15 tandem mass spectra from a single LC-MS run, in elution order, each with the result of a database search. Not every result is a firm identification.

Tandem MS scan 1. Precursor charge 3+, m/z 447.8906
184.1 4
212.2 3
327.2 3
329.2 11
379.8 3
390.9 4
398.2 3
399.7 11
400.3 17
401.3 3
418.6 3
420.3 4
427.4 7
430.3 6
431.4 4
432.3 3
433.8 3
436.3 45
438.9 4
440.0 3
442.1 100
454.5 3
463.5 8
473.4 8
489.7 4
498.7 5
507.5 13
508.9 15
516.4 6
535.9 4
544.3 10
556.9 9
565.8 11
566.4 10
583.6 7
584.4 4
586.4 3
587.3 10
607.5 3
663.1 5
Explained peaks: none made
Sequences that fit: unassigned

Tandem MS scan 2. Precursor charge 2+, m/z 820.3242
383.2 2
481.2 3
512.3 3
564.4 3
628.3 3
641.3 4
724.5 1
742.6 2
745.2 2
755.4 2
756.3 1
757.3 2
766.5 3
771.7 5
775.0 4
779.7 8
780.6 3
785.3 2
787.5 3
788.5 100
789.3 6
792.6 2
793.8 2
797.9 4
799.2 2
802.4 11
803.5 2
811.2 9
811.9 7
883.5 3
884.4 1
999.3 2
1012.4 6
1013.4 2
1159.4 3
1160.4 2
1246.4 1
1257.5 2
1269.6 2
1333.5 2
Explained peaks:
ion	m/z
y(4)	481.2
y(5)	628.3
y(6)	757.3
y(8)	999.3
y(10)	1257.5
b(3)	383.2
b(4)	512.3
b(5)	641.3
b(6)	755.4
b(7)	883.5
b(8)	1012.4
b(9)	1159.4
b(11)	1333.5
p-H2O²⁺	811.2
b(7)+i	884.4
b(8)+i	1013.4
b(9)+i	1160.4
Sequences that fit:
#1 ERD[Dehydrated]EENQEM[Oxidation]SSC[Carbamidomethyl]K (tentative, 50%)
#2 E[Dehydrated]RDEENQEM[Oxidation]SSC[Carbamidomethyl]K (doubtful, 30%)

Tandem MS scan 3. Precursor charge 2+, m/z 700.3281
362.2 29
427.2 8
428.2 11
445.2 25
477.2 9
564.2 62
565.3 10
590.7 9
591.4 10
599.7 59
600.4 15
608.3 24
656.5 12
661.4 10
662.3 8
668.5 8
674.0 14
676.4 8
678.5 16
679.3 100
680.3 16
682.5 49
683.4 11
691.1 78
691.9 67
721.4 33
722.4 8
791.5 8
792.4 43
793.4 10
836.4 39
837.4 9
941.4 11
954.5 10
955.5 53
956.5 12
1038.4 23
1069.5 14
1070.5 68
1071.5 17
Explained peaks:
ion	m/z
y(4)	362.2
y(5)	477.2
y(6)	564.2
y(7)	679.3
y(8)	792.4
y(9)	955.5
y(10)	1070.5
y(11)²⁺	599.7
b(4)	445.2
b(5)	608.3
b(6)	721.4
b(7)	836.4
b(9)	1038.4
b(4)-H2O	427.2
b(4)-NH3	428.2
p-H2O²⁺	691.1
y(6)+i	565.3
y(7)+i	680.3
b(6)+i	722.4
y(8)+i	793.4
b(7)+i	837.4
y(9)+i	956.5
y(10)+i	1071.5
Sequences that fit:
#1 SNKDYLN[Deamidated]SDGSAK (confident, 99%)
Formula: C57H90N16O25; Share of listed intensity explained: 73%; Cleavages seen: 8 of 12; Residues whose order the peaks leave open: S1-N2, G10-K13

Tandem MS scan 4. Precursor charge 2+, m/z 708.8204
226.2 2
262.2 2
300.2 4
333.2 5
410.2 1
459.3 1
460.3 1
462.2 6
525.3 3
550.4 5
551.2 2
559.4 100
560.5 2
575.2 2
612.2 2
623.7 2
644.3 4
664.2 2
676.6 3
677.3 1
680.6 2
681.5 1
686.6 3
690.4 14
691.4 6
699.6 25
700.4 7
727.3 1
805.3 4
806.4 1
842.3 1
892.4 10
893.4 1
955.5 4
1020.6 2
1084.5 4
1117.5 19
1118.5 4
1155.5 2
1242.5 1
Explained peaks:
ion	m/z
y(2)	262.2
y(3)	333.2
y(4)	462.2
y(6)	690.4
y(7)	805.3
y(8)	892.4
y(9)	1020.6
y(10)	1117.5
y(10)²⁺	559.4
y(11)²⁺	623.7
b(3)	300.2
b(5)	525.3
b(6)	612.2
b(7)	727.3
b(8)	842.3
b(9)	955.5
b(10)	1084.5
b(11)	1155.5
b(12)	1242.5
y(10)-H2O²⁺	550.4
p-H2O²⁺	699.6
y(6)+i	691.4
y(7)+i	806.4
y(8)+i	893.4
y(10)+i	1118.5
Sequences that fit:
#1 [Delta:H(2)C(2)]-SGEPQSDDIEASR (fairly confident, 85%)
Share of listed intensity explained: 87%; Cleavages seen: 11 of 12; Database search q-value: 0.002; Residues whose order the peaks leave open: S1-G2

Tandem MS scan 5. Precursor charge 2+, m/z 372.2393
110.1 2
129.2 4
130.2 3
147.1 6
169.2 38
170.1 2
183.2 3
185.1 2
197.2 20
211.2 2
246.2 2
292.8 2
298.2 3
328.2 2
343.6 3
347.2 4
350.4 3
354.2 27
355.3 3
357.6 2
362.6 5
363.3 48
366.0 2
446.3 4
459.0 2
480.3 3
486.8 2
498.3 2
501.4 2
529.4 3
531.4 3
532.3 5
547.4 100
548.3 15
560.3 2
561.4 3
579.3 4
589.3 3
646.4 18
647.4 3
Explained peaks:
ion	m/z
y(1)	147.1
y(2)	246.2
y(3)	347.2
y(4)	446.3
y(5)	547.4
y(6)	646.4
b(2)	197.2
b(3)	298.2
b(5)	498.3
y(1)-H2O	129.2
y(5)-H2O	529.4
b(5)-H2O	480.3
b(6)-H2O	579.3
a(2)	169.2
p-H2O²⁺	363.3
y(5)+i	548.3
y(6)+i	647.4
Sequences that fit:
#1 PVTVTVK (confident, 99%)
Formula: C34H62N8O10; Share of listed intensity explained: 77%; Cleavages seen: 6 of 6; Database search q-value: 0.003; Peptide ends: one end was not made by the enzyme; Residues whose order the peaks leave open: none

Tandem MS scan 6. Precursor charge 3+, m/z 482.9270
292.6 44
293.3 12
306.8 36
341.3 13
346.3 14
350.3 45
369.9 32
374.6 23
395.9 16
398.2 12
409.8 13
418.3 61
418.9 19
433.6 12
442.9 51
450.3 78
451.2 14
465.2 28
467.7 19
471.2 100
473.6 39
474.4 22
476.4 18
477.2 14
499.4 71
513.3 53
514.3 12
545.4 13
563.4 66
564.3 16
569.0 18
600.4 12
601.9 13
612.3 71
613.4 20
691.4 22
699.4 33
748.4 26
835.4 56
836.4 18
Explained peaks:
ion	m/z
y(4)	450.3
y(5)	563.4
y(6)	691.4
y(6)²⁺	346.3
y(7)	748.4
y(7)²⁺	374.6
y(8)	835.4
y(8)²⁺	418.3
y(9)²⁺	467.7
b(3)	398.2
b(4)	513.3
b(5)	612.3
b(5)²⁺	306.8
b(6)	699.4
b(6)²⁺	350.3
b(8)²⁺	442.9
b(9)²⁺	499.4
b(11)²⁺	600.4
b(6)-H2O²⁺	341.3
b(7)-H2O²⁺	369.9
y(4)+i	451.2
b(4)+i	514.3
y(5)+i	564.3
b(5)+i	613.4
y(8)+i	836.4
Sequences that fit:
#1 RLQDVSGQLN[Deamidated]STK (fairly confident, 95%)
Formula: C59H103N19O23; Share of listed intensity explained: 70%; Cleavages seen: 8 of 12; Residues whose order the peaks leave open: R1-Q3, N10-S11, T12-K13

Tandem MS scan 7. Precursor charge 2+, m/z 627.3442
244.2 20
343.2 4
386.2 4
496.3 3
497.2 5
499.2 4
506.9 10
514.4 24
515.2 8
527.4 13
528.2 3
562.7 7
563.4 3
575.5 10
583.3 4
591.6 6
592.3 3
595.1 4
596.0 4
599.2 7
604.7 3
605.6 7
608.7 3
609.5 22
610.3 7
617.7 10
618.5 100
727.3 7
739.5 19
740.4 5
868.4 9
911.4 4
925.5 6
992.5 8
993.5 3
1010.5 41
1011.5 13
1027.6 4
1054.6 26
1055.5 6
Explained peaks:
ion	m/z
y(2)	244.2
y(3)	343.2
y(5)	527.4
y(7)	739.5
y(8)	868.4
y(9)²⁺	499.2
y(10)	1054.6
b(4)	386.2
b(5)	515.2
b(7)	727.3
b(9)	911.4
b(10)	1010.5
b(5)-H2O	497.2
b(10)-H2O	992.5
p-H2O²⁺	618.5
y(5)+i	528.2
y(7)+i	740.4
b(10)+i	1011.5
y(10)+i	1055.5
Sequences that fit:
#1 AKGEEPDIAVPK (confident, 99%)
Formula: C55H92N14O19; Share of listed intensity explained: 67%; Cleavages seen: 7 of 11; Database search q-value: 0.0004; Peptide ends: one end was not made by the enzyme; Residues whose order the peaks leave open: A1-K2, P6-D7, I8-A9, P11-K12

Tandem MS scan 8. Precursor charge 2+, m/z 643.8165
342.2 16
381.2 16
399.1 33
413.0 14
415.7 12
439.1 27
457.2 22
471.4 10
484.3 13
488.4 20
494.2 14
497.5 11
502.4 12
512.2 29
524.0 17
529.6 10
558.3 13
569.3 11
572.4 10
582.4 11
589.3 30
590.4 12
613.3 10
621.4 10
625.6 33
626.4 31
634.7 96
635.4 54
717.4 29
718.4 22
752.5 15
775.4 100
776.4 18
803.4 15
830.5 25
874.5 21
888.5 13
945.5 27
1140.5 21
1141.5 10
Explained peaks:
ion	m/z
y(5)	502.4
y(7)	718.4
y(8)	775.4
y(9)	888.5
y(10)	945.5
b(3)	342.2
b(4)	399.1
b(5)	512.2
b(6)	569.3
b(12)	1140.5
y(6)-H2O	613.3
b(4)-H2O	381.2
b(5)-H2O	494.2
a(5) or y(5)-H2O	484.3
p-H2O²⁺	634.7
y(8)+i	776.4
b(12)+i	1141.5
Sequences that fit:
#1 [Delta:H(2)C(2)]-EGEGLGSEGQGIK (fairly confident, 85%)
Share of listed intensity explained: 50%; Cleavages seen: 6 of 12; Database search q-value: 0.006; Residues whose order the peaks leave open: E1-E3, S7-E8, G9-I12

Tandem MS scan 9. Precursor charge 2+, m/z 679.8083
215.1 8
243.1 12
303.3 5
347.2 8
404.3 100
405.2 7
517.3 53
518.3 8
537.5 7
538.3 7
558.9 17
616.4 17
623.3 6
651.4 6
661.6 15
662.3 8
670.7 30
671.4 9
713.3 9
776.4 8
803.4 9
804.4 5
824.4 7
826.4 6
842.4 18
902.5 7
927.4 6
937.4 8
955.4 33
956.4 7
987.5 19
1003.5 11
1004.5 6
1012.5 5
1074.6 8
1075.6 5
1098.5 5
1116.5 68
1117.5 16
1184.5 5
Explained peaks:
ion	m/z
y(3)	347.2
y(4)	404.3
y(5)	517.3
y(6)	616.4
y(7)	776.4
y(10)	987.5
y(11)	1116.5
y(11)²⁺	558.9
y(12)²⁺	623.3
b(2)	243.1
b(8)	842.4
b(9)	955.4
b(10)	1012.5
b(12)	1184.5
y(11)-H2O	1098.5
b(8)-H2O	824.4
b(9)-H2O	937.4
a(2)	215.1
a(9)	927.4
p-H2O²⁺	670.7
y(4)+i	405.2
y(5)+i	518.3
b(9)+i	956.4
y(11)+i	1117.5
Sequences that fit:
#1 LEED[Dehydrated]GGC[Carbamidomethyl]VIGGDR (fairly confident, 85%)
Formula: C54H87N17O22S; Share of listed intensity explained: 79%; Cleavages seen: 9 of 12; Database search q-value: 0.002; Residues whose order the peaks leave open: D4-G6, G11-D12

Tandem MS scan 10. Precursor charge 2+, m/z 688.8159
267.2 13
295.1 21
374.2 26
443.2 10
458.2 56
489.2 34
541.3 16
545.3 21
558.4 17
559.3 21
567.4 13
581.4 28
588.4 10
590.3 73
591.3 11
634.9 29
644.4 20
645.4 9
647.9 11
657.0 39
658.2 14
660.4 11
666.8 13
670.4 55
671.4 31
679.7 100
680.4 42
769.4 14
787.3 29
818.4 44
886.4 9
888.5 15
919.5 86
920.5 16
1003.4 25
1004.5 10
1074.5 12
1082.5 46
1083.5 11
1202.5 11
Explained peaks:
ion	m/z
y(3)	374.2
y(4)	489.2
y(5)	590.3
y(7)	818.4
y(8)	919.5
y(9)	1082.5
b(2)	295.1
b(3)	458.2
b(4)	559.3
b(6)	787.3
b(7)	888.5
b(8)	1003.4
b(9)	1074.5
b(10)	1202.5
b(4)-H2O	541.3
b(6)-H2O	769.4
a(2)	267.2
p-H2O²⁺	679.7
y(5)+i	591.3
y(8)+i	920.5
b(8)+i	1004.5
y(9)+i	1083.5
Sequences that fit:
#1 M[Oxidation]FYTEVTDAQR (confident, 99%)
Formula: C59H89N15O21S; Share of listed intensity explained: 64%; Cleavages seen: 8 of 10; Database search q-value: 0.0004; Peptide ends: one end was not made by the enzyme; Residues whose order the peaks leave open: M1-F2, E5-V6

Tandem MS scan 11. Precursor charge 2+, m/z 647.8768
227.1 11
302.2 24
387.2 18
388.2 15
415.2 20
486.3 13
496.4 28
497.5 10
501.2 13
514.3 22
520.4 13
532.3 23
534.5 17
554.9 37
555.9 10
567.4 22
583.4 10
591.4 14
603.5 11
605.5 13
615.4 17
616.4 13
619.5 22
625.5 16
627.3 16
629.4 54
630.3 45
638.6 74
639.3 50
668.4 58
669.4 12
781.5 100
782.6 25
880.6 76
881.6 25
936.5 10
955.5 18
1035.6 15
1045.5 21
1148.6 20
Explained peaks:
ion	m/z
y(4)	496.4
y(5)	567.4
y(6)	668.4
y(7)	781.5
y(8)	880.6
y(10)²⁺	554.9
y(11)²⁺	619.5
b(3)	302.2
b(4)	415.2
b(5)	514.3
b(6)	627.3
b(9)	936.5
b(10)	1035.6
b(11)	1148.6
a(4)	387.2
a(5)	486.3
p-H2O²⁺	638.6
y(6)+i	669.4
y(7)+i	782.6
y(8)+i	881.6
Sequences that fit:
#1 GEDIVITAHVLK (confident, 99%)
Formula: C58H99N15O18; Share of listed intensity explained: 62%; Cleavages seen: 11 of 11; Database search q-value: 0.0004; Peptide ends: one end was not made by the enzyme; Residues whose order the peaks leave open: none

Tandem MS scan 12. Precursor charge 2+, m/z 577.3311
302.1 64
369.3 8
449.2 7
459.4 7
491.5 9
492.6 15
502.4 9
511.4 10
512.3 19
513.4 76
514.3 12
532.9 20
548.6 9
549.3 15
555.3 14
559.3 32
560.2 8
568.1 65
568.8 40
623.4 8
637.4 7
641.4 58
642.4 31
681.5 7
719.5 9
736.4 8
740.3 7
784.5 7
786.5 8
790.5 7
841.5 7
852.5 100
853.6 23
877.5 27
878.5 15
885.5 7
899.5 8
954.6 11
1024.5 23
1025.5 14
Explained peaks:
ion	m/z
y(3)	302.1
y(5)	512.3
y(6)	641.4
y(10)	1025.5
b(5)	513.4
b(8)	852.5
y(6)-H2O	623.4
y(7)-H2O	736.4
p-H2O²⁺	568.1
b(5)+i	514.3
b(8)+i	853.6
Sequences that fit:
#1 KITGIEPLPGE (leaning, 80%)

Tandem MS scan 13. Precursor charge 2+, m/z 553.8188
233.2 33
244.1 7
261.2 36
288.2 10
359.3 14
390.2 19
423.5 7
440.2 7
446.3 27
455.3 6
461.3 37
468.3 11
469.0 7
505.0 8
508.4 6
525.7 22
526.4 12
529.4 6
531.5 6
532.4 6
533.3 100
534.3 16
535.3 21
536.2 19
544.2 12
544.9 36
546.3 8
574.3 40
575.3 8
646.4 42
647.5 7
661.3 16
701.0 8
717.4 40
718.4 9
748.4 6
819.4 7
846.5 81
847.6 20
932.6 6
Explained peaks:
ion	m/z
y(2)	288.2
y(4)	446.3
y(5)	533.3
y(6)	646.4
y(7)	717.4
y(8)	846.5
b(2)	261.2
b(3)	390.2
b(4)	461.3
b(5)	574.3
b(6)	661.3
b(7)	748.4
b(8)	819.4
b(9)	932.6
b(2)-NH3	244.1
a(2)	233.2
a(5)	546.3
y(3) or y(7)²⁺	359.3
p-H2O²⁺	544.9
y(5)+i	534.3
b(5)+i	575.3
y(6)+i	647.5
y(7)+i	718.4
y(8)+i	847.6
Sequences that fit:
#1 FLEAISSALR (confident, 99%)
Formula: C50H83N13O15; Share of listed intensity explained: 79%; Cleavages seen: 8 of 9; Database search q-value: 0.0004; Peptide ends: one end was not made by the enzyme; Residues whose order the peaks leave open: F1-L2

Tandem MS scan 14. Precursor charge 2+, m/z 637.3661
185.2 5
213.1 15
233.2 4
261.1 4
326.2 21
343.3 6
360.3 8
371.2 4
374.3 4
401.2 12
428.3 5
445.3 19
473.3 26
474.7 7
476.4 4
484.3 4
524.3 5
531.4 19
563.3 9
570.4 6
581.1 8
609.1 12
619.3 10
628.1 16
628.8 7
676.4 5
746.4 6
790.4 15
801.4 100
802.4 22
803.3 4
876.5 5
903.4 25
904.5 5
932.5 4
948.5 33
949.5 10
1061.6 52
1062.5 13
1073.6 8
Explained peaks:
ion	m/z
y(8)	801.4
y(8)²⁺	401.2
y(9)	948.5
y(9)²⁺	474.7
y(10)	1061.6
y(10)²⁺	531.4
y(11)²⁺	581.1
b(2)	213.1
b(3)	326.2
b(4)	473.3
b(5)	570.4
a(2)	185.2
a(4)	445.3
p-H2O²⁺	628.1
y(8)+i	802.4
y(9)+i	949.5
y(10)+i	1062.5
Sequences that fit:
#1 LVLFPNIDAGSK (fairly confident, 90%)
Formula: C59H96N14O17; Share of listed intensity explained: 70%; Cleavages seen: 5 of 11; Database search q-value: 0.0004; Peptide ends: one end was not made by the enzyme; Residues whose order the peaks leave open: N6-K12

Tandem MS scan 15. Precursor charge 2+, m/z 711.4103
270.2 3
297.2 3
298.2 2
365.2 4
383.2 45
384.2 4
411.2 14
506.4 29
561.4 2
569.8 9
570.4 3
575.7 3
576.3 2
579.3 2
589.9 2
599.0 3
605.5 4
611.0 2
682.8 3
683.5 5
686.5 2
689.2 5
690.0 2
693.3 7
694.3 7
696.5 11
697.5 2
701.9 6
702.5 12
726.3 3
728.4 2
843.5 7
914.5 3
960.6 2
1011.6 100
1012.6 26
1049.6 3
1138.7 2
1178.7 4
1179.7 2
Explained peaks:
ion	m/z
y(6)	696.5
y(7)	843.5
y(8)	914.5
y(9)	1011.6
y(9)²⁺	506.4
b(4)	411.2
b(6)	579.3
b(7)	726.3
b(10)	1049.6
b(11)	1178.7
a(3)	270.2
a(4)	383.2
p-H2O²⁺	702.5
y(6)+i	697.5
y(9)+i	1012.6
b(11)+i	1179.7
Sequences that fit:
#1 ID[Dehydrated]SLPAFPLLEPK (tentative, 55%)
#2 IDS[Dehydrated]LPAFPLLEPK (doubtful, 35%)

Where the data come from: Synthetic tryptic peptides representing human proteins were made in pools of about 1,000 peptides and measured by LC-MS/MS. Runs differ by peptide pool and by fragmentation method (HCD, CID, ETD, EThCD), to build a spectral library for deep-learning spectrum prediction. Sample details: run type: standard; material: synthetic tryptic peptide pool. Data were collected with CID fragmentation on Orbitrap Fusion ETD. Low-resolution MS/MS; allow 0.5 m/z on fragment masses. Origin: chemical peptide synthesis.